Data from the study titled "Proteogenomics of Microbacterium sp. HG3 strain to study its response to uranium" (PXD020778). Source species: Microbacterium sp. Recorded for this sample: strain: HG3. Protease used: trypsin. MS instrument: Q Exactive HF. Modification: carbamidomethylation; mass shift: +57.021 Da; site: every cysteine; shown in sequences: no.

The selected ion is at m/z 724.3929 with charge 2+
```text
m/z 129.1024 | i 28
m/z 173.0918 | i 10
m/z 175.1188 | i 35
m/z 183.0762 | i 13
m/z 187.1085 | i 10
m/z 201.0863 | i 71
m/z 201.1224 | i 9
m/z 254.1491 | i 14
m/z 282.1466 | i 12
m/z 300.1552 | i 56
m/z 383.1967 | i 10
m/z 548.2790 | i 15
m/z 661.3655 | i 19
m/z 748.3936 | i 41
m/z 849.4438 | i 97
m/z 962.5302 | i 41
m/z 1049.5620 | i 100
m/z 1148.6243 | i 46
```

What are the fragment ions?
173.0918 -> a2 | 175.1188 -> y1 | 183.0762 -> b2-H2O | 187.1085 -> internal VS | 201.0863 -> b2 | 201.1224 -> internal SI | 282.1466 -> b3-H2O | 300.1552 -> b3 | 548.2790 -> y6 | 661.3655 -> y7 | 748.3936 -> y8 | 849.4438 -> y9 | 962.5302 -> y10 | 1049.5620 -> y11 | 1148.6243 -> y12

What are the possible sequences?
EAVVSITSLAASSGR (almost certain)

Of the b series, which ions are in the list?
b2 and b3.

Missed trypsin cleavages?
No site was missed.

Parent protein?
TM0106 family RecB-like putative nuclease (NMQ05_03585, A0ACD4B821, Microbacterium maritypicum), residues 1083 to 1097 (other genes whose proteins hold it: 3).

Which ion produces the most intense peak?
For m/z 1049.5620, the assignment is y11: the last 11 residues (SITSLAASSGR), charge 1+.